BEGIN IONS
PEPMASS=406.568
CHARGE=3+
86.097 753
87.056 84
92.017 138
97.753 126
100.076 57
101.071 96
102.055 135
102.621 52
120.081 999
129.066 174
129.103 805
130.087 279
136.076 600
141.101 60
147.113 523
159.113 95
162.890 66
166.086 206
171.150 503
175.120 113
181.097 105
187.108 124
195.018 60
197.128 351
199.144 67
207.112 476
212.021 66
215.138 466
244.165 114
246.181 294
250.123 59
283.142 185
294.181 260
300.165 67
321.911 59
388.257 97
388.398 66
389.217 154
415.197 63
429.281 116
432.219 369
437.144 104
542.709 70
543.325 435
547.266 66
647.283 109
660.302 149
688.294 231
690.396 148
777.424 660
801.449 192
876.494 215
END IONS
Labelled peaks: 147.113 is y1 +K; 244.165 is y2 +P; 429.281 is y4 +GK; 543.325 is y5 +N; 690.396 is y6 +F; 777.424 is y7 +S; 389.217 is y7^2; 876.494 is y8 +V; 129.103 is y1-H2O; 130.087 is y1-NH3; 102.055 is a1; 215.138 is a2; 159.113 is VS-CO internal; 171.150 is VV-CO internal; 187.108 is VS internal; 199.144 is VV internal; 300.165 is NGK internal; 86.097 is imm(L/I); 87.056 is imm(N); 120.081 is imm(F)
Best hit: EIVVSFNGKPK (99%)
Modifications: none; Chemical formula: C56H92N14O16; Calculated monoisotopic mass: 1216.6816 Da; Matched intensity: 57%; Source protein: Peptidase family M1 (SAMN05444388_110119, A0A1M5SSK7); Organism: Flavobacterium johnsoniae; Measured neutral mass: 1216.682 Da

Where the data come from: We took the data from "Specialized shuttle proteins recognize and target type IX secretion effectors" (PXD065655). Species: Flavobacterium johnsoniae. The study asks which PorP/SprF-like shuttle proteins recognize Type B C-terminal domains (CTDs) of type IX secretion substrates in Flavobacterium johnsoniae. Strains producing sfGFP fused to various CTDs, or periplasmic sfGFP as a control, were cross-linked and anti-GFP pull-downs were analysed by label-free quantitative proteomics, with three biological replicates each injected three times. The protease here was trypsin. For these measurements the instrument was Q Exactive Plus. Where isotope peaks gave a fragment's charge, it was converted to its singly charged m/z.